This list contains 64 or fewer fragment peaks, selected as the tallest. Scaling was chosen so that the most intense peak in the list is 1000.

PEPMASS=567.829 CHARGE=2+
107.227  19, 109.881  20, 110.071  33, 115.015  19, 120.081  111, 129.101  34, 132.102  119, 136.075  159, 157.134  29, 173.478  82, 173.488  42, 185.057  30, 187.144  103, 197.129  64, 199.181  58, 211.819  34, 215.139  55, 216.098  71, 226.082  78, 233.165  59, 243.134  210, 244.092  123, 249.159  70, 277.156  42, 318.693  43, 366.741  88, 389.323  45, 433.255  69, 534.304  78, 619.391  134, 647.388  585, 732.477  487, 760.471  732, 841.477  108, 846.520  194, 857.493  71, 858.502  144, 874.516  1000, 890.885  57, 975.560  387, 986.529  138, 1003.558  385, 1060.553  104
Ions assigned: 132.10 = y(1), 136.08 = imm Y, 187.14 = int. TL-CO, 197.13 = int. TL-H2O, 215.14 = int. TL, 216.10 = int. NE-CO, 226.08 = int. NE-H2O, 243.13 = y(2)-H2O, 244.09 = int. NE, 249.16 = a(2), 277.16 = b(2), 433.26 = b(3), 534.30 = b(4), 619.39 = a(5), 647.39 = b(5), 732.48 = a(6), 760.47 = b(6), 841.48 = y(7)-NH3, 846.52 = a(7), 857.49 = b(7)-NH3, 858.50 = y(7), 874.52 = b(7), 975.56 = a(8), 986.53 = b(8)-NH3, 1003.56 = b(8)
Possible identities:
* YLRTLINEL (confidence 99%)
Modifications: none
Molecular formula: C52H87N13O15
Theoretical neutral mass: 1133.6445 Da
Cleavages seen: 7 of 8
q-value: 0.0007
From protein: Cytoplasmic dynein 1 heavy chain 1 (DYNC1H1, Q14204)
Observed mass: 1133.643 Da

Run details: Organism: Homo sapiens. Recorded for this sample: run type: fraction series; strain: SK-N-MC expressing HLA-A*02:01; material: cells; health: Ewing sarcoma; treatment: untreated; extract: HLA class I peptides (bb7.2 immunoprecipitation); fraction: 9. Digestion: none; peptides measured without protease treatment. The peptides were measured on Orbitrap Fusion.